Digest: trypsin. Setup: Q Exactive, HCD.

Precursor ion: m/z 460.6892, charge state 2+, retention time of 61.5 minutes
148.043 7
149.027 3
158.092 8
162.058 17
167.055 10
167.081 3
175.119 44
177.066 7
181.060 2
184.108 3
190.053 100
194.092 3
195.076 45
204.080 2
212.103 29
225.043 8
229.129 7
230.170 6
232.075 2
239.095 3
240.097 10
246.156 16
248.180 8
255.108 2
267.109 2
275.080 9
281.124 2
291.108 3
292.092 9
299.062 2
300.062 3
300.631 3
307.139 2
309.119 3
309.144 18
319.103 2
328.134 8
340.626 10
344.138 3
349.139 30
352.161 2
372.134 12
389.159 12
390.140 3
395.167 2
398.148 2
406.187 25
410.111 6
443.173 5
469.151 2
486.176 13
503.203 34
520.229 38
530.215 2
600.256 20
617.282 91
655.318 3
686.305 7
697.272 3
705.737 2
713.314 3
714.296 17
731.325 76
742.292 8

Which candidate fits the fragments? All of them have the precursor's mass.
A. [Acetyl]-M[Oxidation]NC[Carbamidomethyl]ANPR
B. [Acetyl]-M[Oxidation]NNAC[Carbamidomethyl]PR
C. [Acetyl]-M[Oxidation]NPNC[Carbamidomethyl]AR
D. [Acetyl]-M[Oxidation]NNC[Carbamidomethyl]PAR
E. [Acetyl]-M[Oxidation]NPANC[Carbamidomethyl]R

Selected: C, [Acetyl]-M[Oxidation]NPNC[Carbamidomethyl]AR.

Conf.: 99%
Fragment assignments:
b1 190.053
y5 617.282
y6 731.325
y1 175.119
y4 520.229
y4-NH3 503.203
int(NP) 212.103
y3 406.187
y5-NH3 600.256
y5^2 309.144
y6-NH3 714.296
a1 162.058
y2 246.156
int(NPNC[Carbamidomethyl]) 486.176
int(PNC[Carbamidomethyl]) 372.134
y3-NH3 389.159
b2-CH4SO 240.097
int(NC[Carbamidomethyl]) 275.080
y1-NH3 158.092
y2-NH3 229.129
int(PNC[Carbamidomethyl]A) 443.173
y5-NH3^2 300.631
int(NP-CO) 184.108
int(C[Carbamidomethyl]A) 232.075
int(C[Carbamidomethyl]A-CO) 204.080